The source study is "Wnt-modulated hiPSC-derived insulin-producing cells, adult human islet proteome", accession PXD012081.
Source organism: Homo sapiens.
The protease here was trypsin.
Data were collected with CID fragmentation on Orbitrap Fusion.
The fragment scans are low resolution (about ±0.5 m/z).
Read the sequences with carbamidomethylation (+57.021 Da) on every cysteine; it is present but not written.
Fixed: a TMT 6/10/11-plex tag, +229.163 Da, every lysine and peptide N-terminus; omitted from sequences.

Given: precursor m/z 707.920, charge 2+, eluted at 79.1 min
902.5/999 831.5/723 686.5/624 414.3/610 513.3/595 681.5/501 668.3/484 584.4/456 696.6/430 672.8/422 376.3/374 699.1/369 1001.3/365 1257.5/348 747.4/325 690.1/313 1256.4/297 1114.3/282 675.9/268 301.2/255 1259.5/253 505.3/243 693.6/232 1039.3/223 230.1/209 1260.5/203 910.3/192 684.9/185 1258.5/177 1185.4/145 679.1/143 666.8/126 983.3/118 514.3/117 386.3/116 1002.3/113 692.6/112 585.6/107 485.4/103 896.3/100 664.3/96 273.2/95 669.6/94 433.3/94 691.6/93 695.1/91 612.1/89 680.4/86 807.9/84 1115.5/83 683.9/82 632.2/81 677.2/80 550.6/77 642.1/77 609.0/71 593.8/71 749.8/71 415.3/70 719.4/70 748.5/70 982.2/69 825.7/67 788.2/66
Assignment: ALVAYYQ(deam)K (prob. 99%)
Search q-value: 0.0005
Precursor neutral mass: 1413.825 Da
Order not shown by the fragments: none
Peak assignments:
- y5, 902.5
- y4, 831.5
- b2, 414.3
- b3, 513.3
- y3, 668.3
- b4, 584.4
- y1, 376.3
- parent-H2O++, 699.1
- b5, 747.4
- b1, 301.2
- y2, 505.3
- b3 isotope, 514.3
- a2, 386.3
- b4 isotope, 585.6
- a3, 485.4
- a1, 273.2
- b2 isotope, 415.3
- a5, 719.4
- b5 isotope, 748.5